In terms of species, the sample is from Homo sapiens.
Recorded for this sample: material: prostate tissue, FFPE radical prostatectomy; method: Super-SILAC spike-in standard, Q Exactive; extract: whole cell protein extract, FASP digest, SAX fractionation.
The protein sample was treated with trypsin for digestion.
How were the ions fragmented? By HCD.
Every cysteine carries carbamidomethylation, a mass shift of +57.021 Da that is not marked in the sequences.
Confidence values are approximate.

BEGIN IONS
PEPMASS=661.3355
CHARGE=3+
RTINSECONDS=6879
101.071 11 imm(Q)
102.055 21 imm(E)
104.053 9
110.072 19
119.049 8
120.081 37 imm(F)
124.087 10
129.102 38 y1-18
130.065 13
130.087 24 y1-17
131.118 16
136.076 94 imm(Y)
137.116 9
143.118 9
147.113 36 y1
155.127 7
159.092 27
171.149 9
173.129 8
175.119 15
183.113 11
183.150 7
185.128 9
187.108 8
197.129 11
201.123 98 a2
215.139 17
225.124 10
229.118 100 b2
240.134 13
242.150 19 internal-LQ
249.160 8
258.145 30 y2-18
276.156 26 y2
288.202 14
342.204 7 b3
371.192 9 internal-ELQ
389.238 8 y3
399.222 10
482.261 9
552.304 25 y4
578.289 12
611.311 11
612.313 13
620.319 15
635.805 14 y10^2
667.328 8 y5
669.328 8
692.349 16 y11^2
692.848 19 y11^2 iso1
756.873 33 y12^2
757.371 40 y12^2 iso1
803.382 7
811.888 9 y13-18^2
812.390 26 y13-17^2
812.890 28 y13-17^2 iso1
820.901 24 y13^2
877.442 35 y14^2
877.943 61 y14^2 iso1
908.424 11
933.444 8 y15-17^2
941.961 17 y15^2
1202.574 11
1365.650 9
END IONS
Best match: VELQELNDRFAN(deam)YIEK (prob. 90%) / VELQELN(deam)DRFANYIEK (prob. 10%)
These differ only in where the modification sits.
Modifications: deamidation on N12; Molecular formula: C88H136N22O30; Calculated monoisotopic mass: 1980.9793 Da; Precursor mass error: +2.7 ppm; Protein: Desmin (DES, P17661); Taxon: Homo sapiens; Precursor neutral mass: 1980.985 Da; Residues the ladder does not order: N7-A11